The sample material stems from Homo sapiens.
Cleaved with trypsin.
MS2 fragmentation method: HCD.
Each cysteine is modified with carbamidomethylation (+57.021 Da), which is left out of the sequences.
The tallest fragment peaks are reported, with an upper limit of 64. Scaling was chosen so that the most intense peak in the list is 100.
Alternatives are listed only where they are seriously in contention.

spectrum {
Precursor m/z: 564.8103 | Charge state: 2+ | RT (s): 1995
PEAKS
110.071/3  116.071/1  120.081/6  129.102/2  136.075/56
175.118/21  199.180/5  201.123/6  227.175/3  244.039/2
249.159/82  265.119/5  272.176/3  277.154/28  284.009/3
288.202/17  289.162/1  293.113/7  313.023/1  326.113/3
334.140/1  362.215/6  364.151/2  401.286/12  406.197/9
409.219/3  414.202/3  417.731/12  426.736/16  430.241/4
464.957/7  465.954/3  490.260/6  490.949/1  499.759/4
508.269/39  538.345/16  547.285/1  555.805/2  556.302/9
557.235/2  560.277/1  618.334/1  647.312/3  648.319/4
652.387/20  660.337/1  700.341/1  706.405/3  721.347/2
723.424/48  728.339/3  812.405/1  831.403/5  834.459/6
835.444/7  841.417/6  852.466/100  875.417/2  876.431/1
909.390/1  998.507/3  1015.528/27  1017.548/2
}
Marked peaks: y1 +R = 175.118, y2 +I = 288.202, y3 +L = 401.286, y4 +H = 538.345, y5 +N = 652.387, y6 +A = 723.424, y6(2+) = 362.215, y7 +E = 852.466, y7(2+) = 426.736, y8 +Y = 1015.528, y8(2+) = 508.269, b2 +LY = 277.154, b3 +E = 406.197, b6 +ANH = 728.339, b7 +L = 841.417, y7-H2O = 834.459, y7-NH3 = 835.444, y7-H2O(2+) = 417.731, y8-NH3 = 998.507, y8-NH3(2+) = 499.759, a2 = 249.159, a6 = 700.341, parent-H2O(2+) = 555.805, parent-NH3(2+) = 556.302, int LI-CO = 199.180, int LI = 227.175, int YE-CO = 265.119, int YE = 293.113, int YEA = 364.151, Imm-H = 110.071, Imm-Y = 136.075
Best hit: LYEANHLIR 99%
Elemental formula: C51H81N15O14
Calculated mass: 1127.6087 Da
Error: -2.4 ppm
Explained intensity: 87%
Protein: Kelch-like protein 28 (KLHL28, Q9NXS3)
Observed mass: 1127.606 Da
Residues the ladder does not order: none